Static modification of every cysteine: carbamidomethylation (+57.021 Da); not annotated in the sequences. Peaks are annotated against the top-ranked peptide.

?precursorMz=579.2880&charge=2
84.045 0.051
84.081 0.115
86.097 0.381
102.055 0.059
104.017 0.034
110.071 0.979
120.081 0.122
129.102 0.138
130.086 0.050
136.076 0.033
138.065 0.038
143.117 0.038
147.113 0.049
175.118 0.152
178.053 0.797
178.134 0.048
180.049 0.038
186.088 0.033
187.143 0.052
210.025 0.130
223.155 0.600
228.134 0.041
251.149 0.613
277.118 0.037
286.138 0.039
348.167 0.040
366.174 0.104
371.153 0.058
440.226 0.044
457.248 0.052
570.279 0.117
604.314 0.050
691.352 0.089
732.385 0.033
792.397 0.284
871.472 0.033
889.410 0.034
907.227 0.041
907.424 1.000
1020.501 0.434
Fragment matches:
  175.118 y1
  457.248 y5
  604.314 y6
  691.352 y7
  792.397 y8
  907.424 y9
  1020.501 y10
  251.149 b2
  366.174 b3
  440.226 y5-NH3
  889.410 y9-H2O
  348.167 b3-H2O
  223.155 a2
  570.279 prec-H2O(2+)
  86.097 Imm-L/I
  110.071 Imm-H
  120.081 Imm-F
First choice: HLDTSFGPGAR
P(correct): 99%
Other possibilities: nothing close
Formula: C50H76N16O16
Theoretical neutral mass: 1156.5625 Da
Bond coverage: 7 of 10
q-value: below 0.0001
Precursor neutral mass: 1156.561 Da

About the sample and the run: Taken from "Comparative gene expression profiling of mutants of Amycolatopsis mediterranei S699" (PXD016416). Sample source (organism): Amycolatopsis mediterranei S699. The protease here was trypsin. Data were collected on Q Exactive.